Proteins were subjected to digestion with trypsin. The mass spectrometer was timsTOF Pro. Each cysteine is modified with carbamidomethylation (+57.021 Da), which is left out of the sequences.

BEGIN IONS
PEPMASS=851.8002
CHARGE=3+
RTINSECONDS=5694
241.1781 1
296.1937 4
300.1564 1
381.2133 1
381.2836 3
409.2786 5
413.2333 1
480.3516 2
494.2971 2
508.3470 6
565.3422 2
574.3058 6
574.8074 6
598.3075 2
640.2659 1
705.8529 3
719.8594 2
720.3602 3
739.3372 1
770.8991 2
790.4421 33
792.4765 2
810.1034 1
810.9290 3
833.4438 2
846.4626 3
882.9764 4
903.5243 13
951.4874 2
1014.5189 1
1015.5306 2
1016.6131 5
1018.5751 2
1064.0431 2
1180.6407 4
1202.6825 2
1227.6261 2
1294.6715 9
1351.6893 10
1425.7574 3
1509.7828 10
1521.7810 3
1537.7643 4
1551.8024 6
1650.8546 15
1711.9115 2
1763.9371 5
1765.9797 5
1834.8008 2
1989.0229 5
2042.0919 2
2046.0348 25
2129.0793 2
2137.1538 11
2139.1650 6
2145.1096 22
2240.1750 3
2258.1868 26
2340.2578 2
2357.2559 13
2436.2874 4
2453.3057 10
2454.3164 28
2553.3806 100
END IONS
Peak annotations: y(3) +FSK at 381.2133 | y(4) +L at 494.2971 | y(5) +A at 565.3422 | y(7) +PQ at 790.4421 | y(8) +L at 903.5243 | y(9) +I at 1016.6131 | y(10) +W at 1202.6825 | y(18) at 2046.0348 | y(19) +V at 2145.1096 | y(20) +L at 2258.1868 | y(21) +V at 2357.2559 | y(22) +P at 2454.3164 | b(3) +VPV at 296.1937 | b(4) +L at 409.2786 | b(5) +V at 508.3470 | b(10) at 1018.5751 | b(11)^2 +E at 574.3058 | b(12) +F at 1294.6715 | b(13) +G at 1351.6893 | b(14) +W at 1537.7643 | b(15) +I at 1650.8546 | b(16) +L at 1763.9371 | b(18) +PQ at 1989.0229 | y(18)-H2O^2 at 1014.5189 | y(19)-H2O^2 at 1064.0431 | y(20)-H2O at 2240.1750 | y(21)-NH3 at 2340.2578 | y(22)-H2O at 2436.2874 | b(19)-H2O at 2042.0919 | a(4) at 381.2836 | a(5) at 480.3516 | a(14) at 1509.7828 | prec at 2553.3806 | b(11)^2+i at 574.8074
Candidate: VPVLVGTTNHEFGWILPQALFSK
How sure: 0.99
Share of listed intensity explained: 80%
Stretches of unproven order: G6-H10, P17-Q18, F21-K23